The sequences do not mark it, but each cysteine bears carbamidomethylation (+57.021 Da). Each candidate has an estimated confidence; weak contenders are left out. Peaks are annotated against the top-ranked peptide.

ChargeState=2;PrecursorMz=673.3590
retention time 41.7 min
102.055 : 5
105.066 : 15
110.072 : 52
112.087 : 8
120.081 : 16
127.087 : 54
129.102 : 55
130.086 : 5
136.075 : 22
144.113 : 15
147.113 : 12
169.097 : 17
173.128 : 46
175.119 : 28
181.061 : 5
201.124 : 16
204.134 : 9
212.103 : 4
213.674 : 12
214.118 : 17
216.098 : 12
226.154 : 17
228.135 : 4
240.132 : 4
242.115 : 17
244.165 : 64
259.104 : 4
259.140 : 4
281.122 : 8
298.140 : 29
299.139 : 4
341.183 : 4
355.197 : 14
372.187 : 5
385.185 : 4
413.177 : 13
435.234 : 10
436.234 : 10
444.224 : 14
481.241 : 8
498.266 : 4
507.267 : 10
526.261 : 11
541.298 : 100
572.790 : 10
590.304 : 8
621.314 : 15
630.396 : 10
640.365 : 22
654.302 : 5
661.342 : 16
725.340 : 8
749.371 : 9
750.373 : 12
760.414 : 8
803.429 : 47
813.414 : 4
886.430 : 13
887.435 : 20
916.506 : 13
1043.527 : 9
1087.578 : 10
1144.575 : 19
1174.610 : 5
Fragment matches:
147.113  y1
244.165  y2
541.298  y5
640.365  y6
803.429  y7
916.506  y8
1087.578  y10
1174.610  y11
259.140  b2
129.102  y1-18
130.086  y1-17
226.154  y2-18
355.197  y3-18
507.267  y9-17^2
242.115  b2-17
413.177  b4-17
526.261  b5-17
144.113  a1
259.104  internal-SGN
298.140  internal-PAE
372.187  internal-SGNI
102.055  imm(E)
136.075  imm(Y)
Hits:
1. K[+43.0058]SGNIYVPAEPK: probable
Elemental formula: C60H96N16O19
Precursor error: -0.2 ppm
Intensity explained: 47%
Bonds covered: 8 of 11
Taxon: Dreissena polymorpha

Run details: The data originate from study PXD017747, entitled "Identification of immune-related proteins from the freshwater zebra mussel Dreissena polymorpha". The sample under study is from Dreissena polymorpha. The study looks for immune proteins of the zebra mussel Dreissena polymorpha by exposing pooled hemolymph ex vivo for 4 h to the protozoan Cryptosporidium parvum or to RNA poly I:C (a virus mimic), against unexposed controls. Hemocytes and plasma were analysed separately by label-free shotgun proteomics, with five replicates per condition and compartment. Digestion of the proteins employed trypsin. The experiment used Q Exactive HF as its mass spectrometer.